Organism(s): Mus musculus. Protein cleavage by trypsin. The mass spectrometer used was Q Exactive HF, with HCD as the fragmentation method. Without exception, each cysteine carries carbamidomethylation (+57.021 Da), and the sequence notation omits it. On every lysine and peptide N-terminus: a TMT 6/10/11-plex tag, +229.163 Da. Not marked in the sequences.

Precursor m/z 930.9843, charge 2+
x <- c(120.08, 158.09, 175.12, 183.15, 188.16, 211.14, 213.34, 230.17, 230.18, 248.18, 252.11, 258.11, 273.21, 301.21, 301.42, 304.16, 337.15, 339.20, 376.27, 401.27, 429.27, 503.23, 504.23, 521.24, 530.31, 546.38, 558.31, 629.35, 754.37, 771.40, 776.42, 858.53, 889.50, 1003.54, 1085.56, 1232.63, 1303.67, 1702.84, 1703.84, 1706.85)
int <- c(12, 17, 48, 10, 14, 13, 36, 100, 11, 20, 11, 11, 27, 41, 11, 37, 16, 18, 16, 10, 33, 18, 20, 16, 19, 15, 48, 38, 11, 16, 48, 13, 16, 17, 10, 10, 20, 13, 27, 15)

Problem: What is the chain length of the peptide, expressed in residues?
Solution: Residue count: 14.

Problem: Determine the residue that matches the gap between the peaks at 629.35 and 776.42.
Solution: The match is phenylalanine (F): gap 147.07, residue mass 147.07.

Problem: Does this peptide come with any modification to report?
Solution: Negative.

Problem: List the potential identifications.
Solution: AQEAFLNSPLQEER
Confidence in the match: 0.99
Also possible: none

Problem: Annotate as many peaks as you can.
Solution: imm(F) (120.08); y1-NH3 (158.09); y1 (175.12); int(PL-CO) (183.15); int(PL) (211.14); intact tag (230.17); int(QE) (258.11); a1 (273.21); b1 (301.21); y2 (304.16); int(PLQ) (339.20); a2 (401.27); b2 (429.27); a3 (530.31); b3 (558.31); b4 (629.35); y6-NH3 (754.37); y6 (771.40); b5 (776.42); b6 (889.50); b7 (1003.54); y9 (1085.56); y10 (1232.63); y11 (1303.67)

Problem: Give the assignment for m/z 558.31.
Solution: The ion b3 gives the peak at m/z 558.31; it corresponds to the first 3 residues (AQE), charge 1+.

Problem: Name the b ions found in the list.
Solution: b1, b2, b3, b4, b5, b6 and b7.

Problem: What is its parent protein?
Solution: Nuclear receptor coactivator 4 (Ncoa4, Q5U4H9), residues 576 to 589.